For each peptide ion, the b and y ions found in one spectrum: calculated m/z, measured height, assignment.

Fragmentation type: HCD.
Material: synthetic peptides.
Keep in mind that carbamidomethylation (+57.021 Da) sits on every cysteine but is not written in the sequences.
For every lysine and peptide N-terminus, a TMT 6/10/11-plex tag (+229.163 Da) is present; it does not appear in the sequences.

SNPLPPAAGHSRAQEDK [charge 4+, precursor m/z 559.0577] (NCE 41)
```
317.2022[10] b(1)
376.2757[9] y(1)
431.2452[100] b(2)
491.3027[2] y(2)
528.2979[9] b(3)
531.7907[2] y(7)^2
600.3201[1] y(8)^2
620.3453[2] y(3)
628.8309[3] y(9)^2
641.3820[7] b(4)
664.3494[5] y(10)^2
699.8680[5] y(11)^2
748.4039[11] y(4)
796.9208[4] y(13)^2
819.4410[3] y(5)
```

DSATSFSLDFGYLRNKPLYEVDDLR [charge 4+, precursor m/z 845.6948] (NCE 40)
```
175.1190[22] y(1)
288.2030[100] y(2)
345.1971[10] b(1)
403.2299[13] y(3)
432.2292[7] b(2)
503.2663[11] b(3)
518.2569[1] y(4)
560.2877[2] y(9)^2
604.3140[12] b(4)
617.3253[4] y(5)
691.3460[16] b(5)
743.0739[6] y(16)^3
746.3679[2] y(6)
781.4163[1] y(17)^3
795.9381[2] y(11)^2
838.4144[7] b(6)
895.4515[2] b(14)^2
909.4312[4] y(7)
921.8180[3] b(20)^3
925.4465[8] b(7)
930.5306[2] y(13)^2
952.4730[1] b(15)^2
993.1831[2] b(22)^3
1022.5153[2] y(8)
1031.5254[11] b(23)^3
1038.5305[4] b(8)
1040.5731[4] y(15)^2
1069.2201[1] b(24)^3
1114.1073[7] y(16)^2
1119.5681[8] y(9)
1153.5575[16] b(9)
1171.6207[5] y(17)^2
1228.1627[2] y(18)^2
1271.6788[2] y(19)^2
1357.6473[2] b(11)
```

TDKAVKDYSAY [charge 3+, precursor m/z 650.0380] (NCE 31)
```
182.0812[17] y(1)
253.1183[8] y(2)
331.2179[8] b(1)
402.2550[12] b(3)^2
437.7736[17] b(4)^2
446.2448[71] b(2)
487.3078[25] b(5)^2
665.9367[8] b(6)^2
723.4502[29] b(7)^2
751.9346[100] y(9)^2
804.9819[21] b(8)^2
809.4481[17] y(10)^2
848.4979[17] b(9)^2
884.0164[8] b(10)^2
973.6083[8] b(5)
975.4985[21] y(6)
1074.5669[8] y(7)
1145.6040[12] y(8)
```

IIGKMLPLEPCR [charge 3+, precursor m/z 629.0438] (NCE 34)
```
175.1190[22] y(1)
335.1496[1] y(2)
343.2543[31] b(1)
386.1945[3] y(6)^2
432.2024[72] y(3)
435.8125[12] b(4)^2
456.3383[9] b(2)
501.3327[34] b(5)^2
513.3598[2] b(3)
557.8748[100] b(6)^2
561.2449[3] y(4)
662.9432[24] b(8)^2
674.3290[3] y(5)
686.8857[2] y(9)^2
715.3965[15] y(10)^2
727.4645[91] b(9)^2
771.3818[36] y(6)
771.9385[29] y(11)^2
775.9908[1] b(10)^2
856.0062[6] b(11)^2
884.4658[4] y(7)
1015.5063[3] y(8)
1114.7422[2] b(6)
```

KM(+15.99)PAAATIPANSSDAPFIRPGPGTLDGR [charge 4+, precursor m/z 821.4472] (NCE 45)
```
174.0873[2] y(3)^2
175.1190[13] y(1)
232.1404[100] y(2)
294.2177[6] b(1)^2
347.1674[12] y(3)
367.7354[4] b(2)^2
451.7803[9] b(4)^2
460.2514[2] y(4)
487.2989[12] b(5)^2
522.8174[12] b(6)^2
573.3413[10] b(7)^2
587.4281[15] b(1)
629.8833[2] b(8)^2
691.8806[4] y(13)^2
715.3734[3] y(7)
727.3992[23] y(14)^2
734.4635[2] b(2)
772.3948[3] y(8)
794.4118[2] y(24)^3
828.4286[1] y(16)^2
869.4476[24] y(9)
871.9446[1] y(17)^2
928.9661[1] y(18)^2
964.4847[2] y(19)^2
1013.0110[4] y(20)^2
1044.6276[2] b(6)
1145.6753[2] b(7)
1226.6326[2] y(25)^2
```

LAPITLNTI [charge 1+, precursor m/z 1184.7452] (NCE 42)
```
233.1496[1] y(2)
343.2543[100] b(1)
414.2914[79] b(2)
511.3441[14] b(3)
624.4282[13] b(4)
725.4759[6] b(5)
```

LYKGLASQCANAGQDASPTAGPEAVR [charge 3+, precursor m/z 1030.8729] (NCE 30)
```
175.1190[15] y(1)
343.2543[10] b(1)
345.2245[10] y(3)
449.2431[5] y(9)^2
517.3442[10] b(5)^2
552.8627[15] b(6)^2
571.3198[10] y(5)
596.3787[10] b(7)^2
628.3413[30] y(6)
660.4080[20] b(8)^2
699.3784[15] y(7)
740.4233[35] b(9)^2
775.9419[30] b(10)^2
800.4261[5] y(8)
832.9634[70] b(11)^2
863.5755[5] b(3)
868.4819[65] b(12)^2
896.9926[25] b(13)^2
897.4789[100] y(9)
961.0219[30] b(14)^2
984.5109[40] y(10)
1018.5354[60] b(15)^2
1033.6810[5] b(5)
1054.0540[30] b(16)^2
1055.5480[50] y(11)
1097.5699[50] b(17)^2
1104.7181[10] b(6)
1170.5750[35] y(12)
1191.7501[5] b(7)
1196.6202[5] b(19)^2
1232.1388[10] b(20)^2
1298.6335[10] y(13)
1319.8087[5] b(8)
1355.6550[45] y(14)
1374.6823[5] y(25)^2
1426.6921[15] y(15)
1458.7499[5] b(25)^2
1540.7350[10] y(16)
1611.7721[5] y(17)
```

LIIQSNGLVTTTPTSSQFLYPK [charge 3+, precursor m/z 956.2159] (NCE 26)
```
376.2757[1] y(1)
473.3285[16] y(2)
636.3918[5] y(3)
698.8873[2] y(10)^2
749.4759[2] y(4)
896.5443[2] y(5)
956.5351[100] y(15)^2
1068.6615[3] b(8)
1167.7299[4] b(9)
1268.7776[1] b(10)
1369.8252[1] b(11)
1396.7673[6] y(10)
1470.8729[4] b(12)
```

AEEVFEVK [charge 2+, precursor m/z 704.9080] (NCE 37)
```
301.2073[40] b(1)
376.2757[78] y(1)
430.2499[49] b(2)
475.3441[58] y(2)
559.2925[100] b(3)
604.3867[33] y(3)
658.3609[69] b(4)
751.4551[51] y(4)
805.4293[41] b(5)
850.5236[24] y(5)
934.4719[75] b(6)
979.5662[17] y(6)
1033.5403[29] b(7)
1108.6088[17] y(7)
```

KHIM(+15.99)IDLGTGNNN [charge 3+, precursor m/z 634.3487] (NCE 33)
```
133.0608[22] y(1)
247.1037[12] y(2)
294.2177[4] b(1)^2
361.1466[3] y(3)
362.7471[13] b(2)^2
419.2892[19] b(3)^2
492.8069[23] b(4)^2
549.3489[13] b(5)^2
587.4281[4] b(1)
606.8624[100] b(6)^2
663.4044[34] b(7)^2
691.9152[49] b(8)^2
724.4870[3] b(2)
742.4390[12] b(9)^2
770.9497[14] b(10)^2
827.9712[16] b(11)^2
837.5711[2] b(3)
884.9926[3] b(12)^2
```

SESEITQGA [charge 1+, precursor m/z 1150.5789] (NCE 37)
```
317.2022[14] b(1)
446.2448[24] b(2)
533.2769[25] b(3)
662.3195[100] b(4)
775.4035[26] b(5)
876.4512[12] b(6)
1004.5098[5] b(7)
1061.5312[2] b(8)
```

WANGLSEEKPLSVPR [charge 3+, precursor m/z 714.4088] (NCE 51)
```
175.1190[100] y(1)
272.1717[100] y(2)
371.2401[14] y(3)
416.2495[95] b(1)
458.2722[24] y(4)
487.2866[66] b(2)
513.3371[2] y(7)^2
571.3562[8] y(5)
601.3296[55] b(3)
658.3510[77] b(4)
668.4090[42] y(6)
737.4088[3] b(9)^2
771.4351[22] b(5)
858.4671[13] b(6)
987.5097[14] b(7)
1025.6669[5] y(7)
1116.5522[8] b(8)
1154.7095[2] y(8)
```